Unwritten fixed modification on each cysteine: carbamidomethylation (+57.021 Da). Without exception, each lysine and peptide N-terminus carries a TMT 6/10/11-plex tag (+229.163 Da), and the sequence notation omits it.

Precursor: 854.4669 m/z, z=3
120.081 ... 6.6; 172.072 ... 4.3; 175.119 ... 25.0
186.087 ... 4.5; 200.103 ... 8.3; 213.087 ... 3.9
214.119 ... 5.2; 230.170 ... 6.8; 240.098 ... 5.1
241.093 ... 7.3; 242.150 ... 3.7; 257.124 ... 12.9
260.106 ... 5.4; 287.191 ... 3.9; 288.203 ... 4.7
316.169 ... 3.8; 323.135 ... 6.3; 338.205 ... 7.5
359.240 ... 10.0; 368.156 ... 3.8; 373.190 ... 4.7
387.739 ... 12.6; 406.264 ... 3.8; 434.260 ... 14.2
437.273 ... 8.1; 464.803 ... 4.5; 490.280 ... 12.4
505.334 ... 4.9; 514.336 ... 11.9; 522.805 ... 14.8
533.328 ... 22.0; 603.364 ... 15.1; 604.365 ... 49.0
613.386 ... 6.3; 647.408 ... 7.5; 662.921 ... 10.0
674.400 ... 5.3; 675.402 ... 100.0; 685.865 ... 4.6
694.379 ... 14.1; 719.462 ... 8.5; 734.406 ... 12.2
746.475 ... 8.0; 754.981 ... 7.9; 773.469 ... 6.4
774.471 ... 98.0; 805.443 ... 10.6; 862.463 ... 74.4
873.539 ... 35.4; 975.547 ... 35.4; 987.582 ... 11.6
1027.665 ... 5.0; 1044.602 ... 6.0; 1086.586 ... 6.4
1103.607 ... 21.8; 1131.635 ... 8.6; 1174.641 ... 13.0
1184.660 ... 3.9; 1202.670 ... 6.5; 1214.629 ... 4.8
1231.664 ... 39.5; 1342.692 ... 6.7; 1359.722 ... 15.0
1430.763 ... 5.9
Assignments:
* 175.119 = y1+ +R
* 288.203 = y2+ +I
* 359.240 = y3+ +A
* 490.280 = y4+ +M
* 603.364 = y5+ +L
* 734.406 = y6+ +M
* 805.443 = y7+ +A
* 862.463 = y8+ +G
* 975.547 = y9+ +I
* 1103.607 = y10+ +Q
* 1174.641 = y11+ +A
* 1231.664 = y12+ +G
* 1359.722 = y13+ +Q
* 1430.763 = y14+ +A
* 287.191 = b1+ +G
* 434.260 = b2+ +F
* 533.328 = b3+ +V
* 604.365 = b4+ +A
* 675.402 = b5+ +A
* 774.471 = b6+ +V
* 873.539 = b7+ +V
* 987.582 = b8+ +N
* 1044.602 = b9+ +G
* 1131.635 = b10+ +S
* 1202.670 = b11+ +A
* 1086.586 = y10-NH3+
* 1214.629 = y12-NH3+
* 1342.692 = y13-NH3+
* 1184.660 = b11-H2O+
* 406.264 = a2+
* 505.334 = a3+
* 647.408 = a5+
* 746.475 = a6+
* 172.072 = internal-NG
* 186.087 = internal-QG
* 200.103 = internal-AQ
* 214.119 = internal-VN
* 242.150 = internal-QI
* 257.124 = internal-AQG
* 260.106 = internal-GAM
* 316.169 = internal-AML
* 373.190 = internal-IGAM
* 120.081 = immonium F
* 230.170 = intact tag
Peptide candidates: {"GFVAAVVNGSAQGAQIGAMLMAIR": "almost certain"}
Modifications: only the fixed ones; Elemental formula: C109[13C]4H190N31[15N]O31S2; Precursor mass error: -1.2 ppm; Source protein: Thymidine phosphorylase (TYMP, P19971); Location: 56-79; Neutral mass: 2560.379 Da

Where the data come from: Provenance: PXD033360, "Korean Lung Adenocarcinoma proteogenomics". Origin (species): Homo sapiens. Sample conditions: material: lung tissue; clinical group: never-smoker lung adenocarcinoma without EGFR or ALK alteration; extract: tryptic peptides, high-pH reversed-phase fraction, global proteome; fraction: 14. Digestion protease: trypsin. The mass spectrometer used was Q Exactive, with HCD as the fragmentation method.